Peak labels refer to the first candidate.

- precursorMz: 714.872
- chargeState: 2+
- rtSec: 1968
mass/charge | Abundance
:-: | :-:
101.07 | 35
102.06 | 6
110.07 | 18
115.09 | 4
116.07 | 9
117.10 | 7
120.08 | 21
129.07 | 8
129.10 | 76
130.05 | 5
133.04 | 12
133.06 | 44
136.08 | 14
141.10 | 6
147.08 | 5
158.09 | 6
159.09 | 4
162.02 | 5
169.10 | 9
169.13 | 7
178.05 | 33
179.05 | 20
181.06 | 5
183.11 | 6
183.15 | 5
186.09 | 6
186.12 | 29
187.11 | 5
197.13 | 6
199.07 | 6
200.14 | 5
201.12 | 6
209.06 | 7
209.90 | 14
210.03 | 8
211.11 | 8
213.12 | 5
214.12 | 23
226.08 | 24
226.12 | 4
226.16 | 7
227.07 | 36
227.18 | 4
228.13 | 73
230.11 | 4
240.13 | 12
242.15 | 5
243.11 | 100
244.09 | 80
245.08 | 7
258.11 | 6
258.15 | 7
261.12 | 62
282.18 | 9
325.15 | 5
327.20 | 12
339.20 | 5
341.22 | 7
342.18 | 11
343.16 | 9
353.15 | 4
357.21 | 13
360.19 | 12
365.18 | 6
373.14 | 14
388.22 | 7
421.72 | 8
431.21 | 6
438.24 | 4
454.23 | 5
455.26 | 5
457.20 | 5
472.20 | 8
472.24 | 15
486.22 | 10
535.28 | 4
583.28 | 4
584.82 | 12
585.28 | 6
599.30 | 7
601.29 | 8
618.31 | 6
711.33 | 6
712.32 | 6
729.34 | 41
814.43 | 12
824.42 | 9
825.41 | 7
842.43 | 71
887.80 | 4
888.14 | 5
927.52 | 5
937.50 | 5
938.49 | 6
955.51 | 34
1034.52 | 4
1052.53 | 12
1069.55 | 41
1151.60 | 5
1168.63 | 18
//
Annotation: 133.06 [y(1) +N] | 261.12 [y(2) +Q] | 360.19 [y(3) +V] | 258.15 [b(2) +KE] | 357.21 [b(3) +V] | 472.24 [b(4) +D] | 601.29 [b(5) +E] | 729.34 [b(6) +Q] | 365.18 [b(6)^2+] | 842.43 [b(7) +I] | 421.72 [b(7)^2+] | 955.51 [b(8) +L] | 1069.55 [b(9) +N] | 535.28 [b(9)^2+] | 1168.63 [b(10) +V] | 584.82 [b(10)^2+] | 243.11 [y(2)-18] | 244.09 [y(2)-17] | 342.18 [y(3)-18] | 343.16 [y(3)-17] | 457.20 [y(4)-17] | 240.13 [b(2)-18] | 339.20 [b(3)-18] | 454.23 [b(4)-18] | 583.28 [b(5)-18] | 711.33 [b(6)-18] | 712.32 [b(6)-17] | 824.42 [b(7)-18] | 825.41 [b(7)-17] | 937.50 [b(8)-18] | 938.49 [b(8)-17] | 1052.53 [b(9)-17] | 1151.60 [b(10)-17] | 814.43 [a(7)] | 927.52 [a(8)] | 327.20 [LNV internal] | 341.22 [ILN internal] | 373.14 [DEQ internal] | 455.26 [LNVQ internal] | 472.20 [VDEQ internal] | 486.22 [DEQI internal] | 101.07 [imm(Q)] | 102.06 [imm(E)]
Sequences that fit:
- KEVDEQILNVQN (confidence 0.99)
Modifications: none; Neutral mass: 1427.729 Da

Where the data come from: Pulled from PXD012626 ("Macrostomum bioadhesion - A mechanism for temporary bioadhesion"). The sample under study is from Macrostomum lignano. Sample details: strain: DV1; material: tail tissue; extract: deglycosylated. Digested with Lys-N. The spectra come from Q Exactive, and fragmentation was by HCD.